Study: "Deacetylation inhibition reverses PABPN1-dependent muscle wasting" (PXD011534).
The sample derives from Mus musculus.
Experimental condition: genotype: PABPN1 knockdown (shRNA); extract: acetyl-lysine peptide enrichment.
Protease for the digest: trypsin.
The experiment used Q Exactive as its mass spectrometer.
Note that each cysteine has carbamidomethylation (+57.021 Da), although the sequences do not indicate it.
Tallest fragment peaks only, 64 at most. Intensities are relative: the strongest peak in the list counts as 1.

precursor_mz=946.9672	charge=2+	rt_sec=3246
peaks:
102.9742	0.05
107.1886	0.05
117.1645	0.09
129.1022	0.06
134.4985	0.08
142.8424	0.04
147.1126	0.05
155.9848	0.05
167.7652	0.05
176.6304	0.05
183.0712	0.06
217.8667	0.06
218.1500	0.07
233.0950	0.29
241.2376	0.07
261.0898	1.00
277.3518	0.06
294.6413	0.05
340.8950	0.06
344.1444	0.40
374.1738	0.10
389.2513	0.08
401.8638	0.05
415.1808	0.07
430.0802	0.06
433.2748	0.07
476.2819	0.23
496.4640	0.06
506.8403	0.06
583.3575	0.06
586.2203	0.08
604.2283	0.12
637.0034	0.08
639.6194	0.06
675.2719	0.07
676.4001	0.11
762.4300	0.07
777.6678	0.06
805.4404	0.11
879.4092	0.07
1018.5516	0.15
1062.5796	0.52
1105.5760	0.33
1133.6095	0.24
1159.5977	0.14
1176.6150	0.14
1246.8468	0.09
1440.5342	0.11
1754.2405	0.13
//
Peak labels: 129.10 = y1-H2O; 147.11 = y1; 218.15 = y2; 233.10 = a2; 261.09 = b2; 344.14 = int(IDD); 374.17 = b3; 389.25 = y3; 415.18 = int(DDLA); 476.28 = y4; 586.22 = b5-H2O; 604.23 = b5; 676.40 = y6; 805.44 = y7; 1018.55 = y9; 1105.58 = y10; 1159.60 = y11-NH3; 1176.62 = y11
Peptide call: MEIDDLASNVETVSK(+43.01)AK (prob. 90%)
Molecular formula: C78H133N21O31S
Matched intensity: 57%
Bond coverage: 12 of 16
Protein's organism: Mus musculus
Observed mass: 1891.920 Da